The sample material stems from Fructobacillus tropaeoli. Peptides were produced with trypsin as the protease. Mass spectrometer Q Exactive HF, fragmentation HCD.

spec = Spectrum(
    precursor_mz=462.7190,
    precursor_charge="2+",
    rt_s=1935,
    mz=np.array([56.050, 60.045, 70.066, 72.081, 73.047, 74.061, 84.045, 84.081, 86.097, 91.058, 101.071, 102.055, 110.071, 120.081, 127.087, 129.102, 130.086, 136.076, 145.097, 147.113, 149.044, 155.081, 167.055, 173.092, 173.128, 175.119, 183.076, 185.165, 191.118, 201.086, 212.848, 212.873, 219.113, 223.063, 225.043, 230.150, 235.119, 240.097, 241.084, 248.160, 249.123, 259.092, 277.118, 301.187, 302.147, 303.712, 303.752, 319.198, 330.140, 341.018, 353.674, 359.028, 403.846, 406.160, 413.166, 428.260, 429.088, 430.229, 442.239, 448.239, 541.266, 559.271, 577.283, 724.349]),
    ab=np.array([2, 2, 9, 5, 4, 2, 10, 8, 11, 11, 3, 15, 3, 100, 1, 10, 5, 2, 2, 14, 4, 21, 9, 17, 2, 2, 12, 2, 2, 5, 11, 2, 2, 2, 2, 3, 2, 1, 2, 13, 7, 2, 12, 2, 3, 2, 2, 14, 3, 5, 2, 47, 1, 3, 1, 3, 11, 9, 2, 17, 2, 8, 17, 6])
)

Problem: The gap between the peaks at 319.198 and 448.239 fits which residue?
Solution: For a gap of 129.041, the match is glutamate (E), with residue mass 129.043.

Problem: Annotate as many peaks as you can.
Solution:
m/z 147.113: y1
m/z 248.160: y2
m/z 319.198: y3
m/z 448.239: y4
m/z 577.283: y5
m/z 724.349: y6
m/z 201.086: b2
m/z 129.102: y1-H2O
m/z 130.086: y1-NH3
m/z 230.150: y2-H2O
m/z 301.187: y3-H2O
m/z 430.229: y4-H2O
m/z 559.271: y5-H2O
m/z 353.674: y6-H2O^2
m/z 183.076: b2-H2O
m/z 102.055: a1
m/z 173.092: a2
m/z 191.118: internal-AF-CO
m/z 219.113: internal-AF
m/z 249.123: internal-FE-CO
m/z 259.092: internal-EE
m/z 277.118: internal-FE
m/z 406.160: internal-FEE
m/z 74.061: Imm-T
m/z 84.045: Imm-E-H2O
m/z 84.081: Imm-K-NH3
m/z 120.081: Imm-F

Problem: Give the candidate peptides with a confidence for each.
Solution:
1) EAFEEATK (0.99)

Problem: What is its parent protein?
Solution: ATP-dependent zinc metalloprotease FtsH (ftsH, A0ABN9YVI6), residues 588 to 595.

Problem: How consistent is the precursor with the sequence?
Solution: Calculation gives m/z 462.7191, hence an error of -0.2 ppm.

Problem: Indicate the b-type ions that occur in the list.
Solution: b2.

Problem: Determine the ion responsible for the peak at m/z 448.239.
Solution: The peak at m/z 448.239 is y4: the last 4 residues (EATK), charge 1+.